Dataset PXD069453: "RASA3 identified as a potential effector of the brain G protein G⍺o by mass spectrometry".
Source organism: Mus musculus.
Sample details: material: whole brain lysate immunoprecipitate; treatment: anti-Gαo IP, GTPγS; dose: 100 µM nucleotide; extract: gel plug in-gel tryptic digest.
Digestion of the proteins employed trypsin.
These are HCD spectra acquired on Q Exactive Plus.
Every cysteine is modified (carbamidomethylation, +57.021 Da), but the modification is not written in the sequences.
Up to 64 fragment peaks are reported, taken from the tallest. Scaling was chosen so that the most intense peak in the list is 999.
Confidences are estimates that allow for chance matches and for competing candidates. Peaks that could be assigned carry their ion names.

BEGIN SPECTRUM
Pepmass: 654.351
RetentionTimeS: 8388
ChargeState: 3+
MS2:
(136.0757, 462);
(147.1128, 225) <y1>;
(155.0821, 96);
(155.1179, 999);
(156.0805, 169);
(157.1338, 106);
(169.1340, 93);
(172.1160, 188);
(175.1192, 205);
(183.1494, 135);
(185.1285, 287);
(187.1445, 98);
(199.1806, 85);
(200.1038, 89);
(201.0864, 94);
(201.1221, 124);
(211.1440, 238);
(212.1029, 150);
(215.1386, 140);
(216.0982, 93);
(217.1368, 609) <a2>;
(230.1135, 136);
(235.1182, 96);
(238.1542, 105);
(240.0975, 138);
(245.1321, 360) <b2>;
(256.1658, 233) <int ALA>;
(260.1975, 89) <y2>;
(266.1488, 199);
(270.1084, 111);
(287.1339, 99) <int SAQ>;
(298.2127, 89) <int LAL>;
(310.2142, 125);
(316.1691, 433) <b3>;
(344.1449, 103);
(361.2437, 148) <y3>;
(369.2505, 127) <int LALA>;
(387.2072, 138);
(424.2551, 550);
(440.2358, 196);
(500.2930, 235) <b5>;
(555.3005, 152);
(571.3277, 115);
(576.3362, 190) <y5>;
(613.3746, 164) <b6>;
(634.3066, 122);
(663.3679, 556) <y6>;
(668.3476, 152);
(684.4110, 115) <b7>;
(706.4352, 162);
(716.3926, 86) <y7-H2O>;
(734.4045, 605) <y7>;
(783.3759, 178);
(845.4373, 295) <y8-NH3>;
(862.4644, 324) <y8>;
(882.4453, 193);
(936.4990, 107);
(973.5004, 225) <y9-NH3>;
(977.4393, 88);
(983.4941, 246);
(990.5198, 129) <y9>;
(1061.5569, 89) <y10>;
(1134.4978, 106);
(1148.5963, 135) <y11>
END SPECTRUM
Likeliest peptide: MLALALAESAQQASSQTLK
Certainty: very strong, 99%
PTMs: none
Molecular formula: C83H145N23O29S
Calculated mass: 1960.0299 Da
Matched intensity: 43%
Backbone bonds with an ion: 15 of 18
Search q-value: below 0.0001